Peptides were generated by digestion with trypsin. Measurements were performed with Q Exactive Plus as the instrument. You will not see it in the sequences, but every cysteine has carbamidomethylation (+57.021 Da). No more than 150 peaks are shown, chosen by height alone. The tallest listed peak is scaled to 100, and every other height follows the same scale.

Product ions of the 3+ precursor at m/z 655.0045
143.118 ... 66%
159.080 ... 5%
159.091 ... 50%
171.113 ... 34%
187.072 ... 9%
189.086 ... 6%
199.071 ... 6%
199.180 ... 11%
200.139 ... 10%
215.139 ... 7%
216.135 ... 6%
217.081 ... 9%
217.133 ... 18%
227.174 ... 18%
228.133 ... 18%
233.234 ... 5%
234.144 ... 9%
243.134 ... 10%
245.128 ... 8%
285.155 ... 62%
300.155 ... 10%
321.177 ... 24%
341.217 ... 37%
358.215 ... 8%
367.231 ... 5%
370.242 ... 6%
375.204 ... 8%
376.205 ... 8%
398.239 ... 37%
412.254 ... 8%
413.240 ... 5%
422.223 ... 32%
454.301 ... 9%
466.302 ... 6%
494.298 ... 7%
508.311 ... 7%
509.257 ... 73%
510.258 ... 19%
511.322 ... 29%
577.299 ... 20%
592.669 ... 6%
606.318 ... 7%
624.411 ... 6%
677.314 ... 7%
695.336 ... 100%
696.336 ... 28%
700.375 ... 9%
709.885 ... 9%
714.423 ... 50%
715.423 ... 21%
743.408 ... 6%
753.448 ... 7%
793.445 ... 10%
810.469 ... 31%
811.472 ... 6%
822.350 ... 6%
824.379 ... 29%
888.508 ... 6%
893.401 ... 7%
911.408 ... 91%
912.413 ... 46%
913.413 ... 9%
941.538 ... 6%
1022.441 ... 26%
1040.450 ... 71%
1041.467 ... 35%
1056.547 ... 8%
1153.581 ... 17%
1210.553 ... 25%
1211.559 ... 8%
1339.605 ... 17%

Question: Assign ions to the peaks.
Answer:
y2: 234.144
y3: 321.177
y4: 422.223
y5: 509.257
y6: 695.336
y7: 824.379
y8: 911.408
y9: 1040.450
y11: 1210.553
y12: 1339.605
b2: 171.113
b3: 285.155
b4: 398.239
b5: 511.322
b6: 624.411
b7: 753.448
b8: 810.469
y2-18: 216.135
y8-18: 893.401
y9-18: 1022.441
b5-17: 494.298
b8-17: 793.445
a2: 143.118
a4: 370.242
int. EG: 187.072
int. ST: 189.086
int. ES-18: 199.071
int. LL-28: 199.180
int. NL-28: 200.139
int. LE-28: 215.139
int. ES: 217.081
int. LL: 227.174
int. NL: 228.133
int. LE: 243.134
int. LEG: 300.155
int. NLL: 341.217
int. LLEG: 413.240
int. NLLL: 454.301
Imm-W: 159.091
y5 M+1: 510.258
y6 M+1: 696.336
b8 M+1: 811.472
y8 M+1: 912.413
y8 M+2: 913.413
y11 M+1: 1211.559

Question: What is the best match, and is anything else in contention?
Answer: AVNLLLEGIESEWSTSSK, confident

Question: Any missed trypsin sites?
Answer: No, none.